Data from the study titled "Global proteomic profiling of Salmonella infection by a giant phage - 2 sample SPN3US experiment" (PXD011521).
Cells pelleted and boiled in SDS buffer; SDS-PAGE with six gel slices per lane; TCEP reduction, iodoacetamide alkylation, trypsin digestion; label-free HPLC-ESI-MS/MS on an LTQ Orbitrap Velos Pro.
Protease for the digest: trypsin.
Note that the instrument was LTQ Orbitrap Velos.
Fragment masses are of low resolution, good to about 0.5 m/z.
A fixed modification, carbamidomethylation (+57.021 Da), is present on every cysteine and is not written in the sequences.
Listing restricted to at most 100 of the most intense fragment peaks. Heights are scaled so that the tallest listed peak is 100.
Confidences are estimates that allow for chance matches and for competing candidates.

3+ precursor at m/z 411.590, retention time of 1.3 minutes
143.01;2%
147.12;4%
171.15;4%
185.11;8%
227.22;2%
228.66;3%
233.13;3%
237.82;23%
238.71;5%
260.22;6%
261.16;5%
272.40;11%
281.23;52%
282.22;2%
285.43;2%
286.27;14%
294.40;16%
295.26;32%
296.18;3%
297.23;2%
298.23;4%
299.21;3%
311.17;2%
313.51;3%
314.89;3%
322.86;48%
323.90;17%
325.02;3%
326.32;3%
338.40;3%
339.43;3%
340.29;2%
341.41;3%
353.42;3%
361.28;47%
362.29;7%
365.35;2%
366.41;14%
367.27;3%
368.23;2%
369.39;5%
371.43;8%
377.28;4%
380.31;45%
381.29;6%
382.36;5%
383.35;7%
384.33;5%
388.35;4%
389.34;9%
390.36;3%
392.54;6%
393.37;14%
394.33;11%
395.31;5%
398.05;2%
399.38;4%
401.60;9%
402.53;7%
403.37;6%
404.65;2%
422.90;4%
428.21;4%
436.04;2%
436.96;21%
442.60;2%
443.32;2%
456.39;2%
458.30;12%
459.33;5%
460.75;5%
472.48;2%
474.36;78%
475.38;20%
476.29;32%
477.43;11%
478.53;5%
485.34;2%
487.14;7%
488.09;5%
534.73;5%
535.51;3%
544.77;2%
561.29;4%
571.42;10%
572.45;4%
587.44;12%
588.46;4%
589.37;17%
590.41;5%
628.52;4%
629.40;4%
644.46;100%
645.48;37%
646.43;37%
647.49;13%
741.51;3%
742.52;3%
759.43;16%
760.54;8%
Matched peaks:
147.12,y1
260.22,y2
361.28,y3
474.36,y4
237.82,y4++
587.44,y5
294.40,y5++
644.46,y6
322.86,y6++
389.34,b3
476.29,b4
589.37,b5
295.26,b5++
759.43,b7
380.31,b7++
436.96,b8++
458.30,b4-H2O
362.29,y3 M+1
390.36,b3 M+1
475.38,y4 M+1
477.43,b4 M+1
588.46,y5 M+1
590.41,b5 M+1
645.48,y6 M+1
760.54,b7 M+1
Call: FLQSIGLITIK
Reliability: toss-up
Alternatives: FLQSLGLITIK [toss-up]
Observed mass: 1231.748 Da